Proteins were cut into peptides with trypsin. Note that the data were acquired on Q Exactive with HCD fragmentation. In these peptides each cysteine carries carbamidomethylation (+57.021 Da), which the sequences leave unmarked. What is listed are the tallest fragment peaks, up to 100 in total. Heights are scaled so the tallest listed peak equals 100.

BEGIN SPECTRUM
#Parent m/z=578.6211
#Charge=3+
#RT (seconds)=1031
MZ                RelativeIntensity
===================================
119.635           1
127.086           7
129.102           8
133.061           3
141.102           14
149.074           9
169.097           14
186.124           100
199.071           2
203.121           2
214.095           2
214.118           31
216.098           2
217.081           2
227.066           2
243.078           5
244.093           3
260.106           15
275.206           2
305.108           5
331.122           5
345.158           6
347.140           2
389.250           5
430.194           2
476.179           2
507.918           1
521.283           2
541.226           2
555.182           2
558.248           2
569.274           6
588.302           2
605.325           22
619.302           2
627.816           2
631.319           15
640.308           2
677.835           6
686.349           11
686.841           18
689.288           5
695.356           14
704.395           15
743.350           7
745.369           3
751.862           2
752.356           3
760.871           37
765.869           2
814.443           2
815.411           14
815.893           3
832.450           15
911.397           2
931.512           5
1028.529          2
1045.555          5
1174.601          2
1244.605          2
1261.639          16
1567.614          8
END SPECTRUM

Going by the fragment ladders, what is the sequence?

The precursor has m/z 578.6211 and charge 3+, which gives a neutral mass of 1732.841 Da.

y fragments, read from the C-terminus, starting with one water and one proton (19.018):
y2 275.206: +256.188 = perhaps K + K
y3 389.250: +114.044 = N
y5 605.325: +216.075 = tentatively D + T, or E + S, order unknown
y6 704.395: +99.070 = V
y7 832.450: +128.055 = Q
y8 931.512: +99.062 = V
y9 1045.555: +114.043 = N
y10 1174.601: +129.046 = E
y11 1261.639: +87.038 = S
From the last y ion up to MH+: 472.21 = a gap, not read here

From the N-terminus, the b series, with one proton (1.007) as its origin:
b2 214.118: +213.111 = tentatively G + R, or N + V, order unknown
b3 345.158: +131.040 = M
b ion 689.288: +344.130 = a gap, not read here

Across the two ladders, b 345.158 to the complement of y 1261.639: 128.06 = Q

Sequence with mass gaps: [213.111 Da]MQSENVQV[216.075 Da]N[256.188 Da].

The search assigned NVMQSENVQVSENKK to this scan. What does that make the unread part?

Gap 213.111 -> NV (213.111)
Gap 216.075 -> SE (216.075)
Gap 256.188 -> KK (256.190)
Total: 1732.841 Da calculated, 1732.841 Da from the precursor.

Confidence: 99%
Peaks accounted for: y2 = 275.206; y3 = 389.250; y5 = 605.325; y6 = 704.395; y7 = 832.450; y8 = 931.512; y9 = 1045.555; y10 = 1174.601; y11 = 1261.639; y11^2 = 631.319; y12^2 = 695.356; y13^2 = 760.871; b2 = 214.118; b3 = 345.158; b6 = 689.288; y1-H2O = 129.102; y5-NH3 = 588.302; y7-H2O = 814.443; y7-NH3 = 815.411; y9-NH3 = 1028.529; y11-NH3 = 1244.605; y12-H2O^2 = 686.349; y12-NH3^2 = 686.841; y13-H2O^2 = 751.862; y13-NH3^2 = 752.356; a2 = 186.124; internal SE-H2O = 199.071; internal QS = 216.098; internal SE = 217.081; internal EN = 244.093; internal MQ = 260.106; internal SEN = 331.122; internal MQS = 347.140; internal SENV = 430.194; internal MQSE = 476.179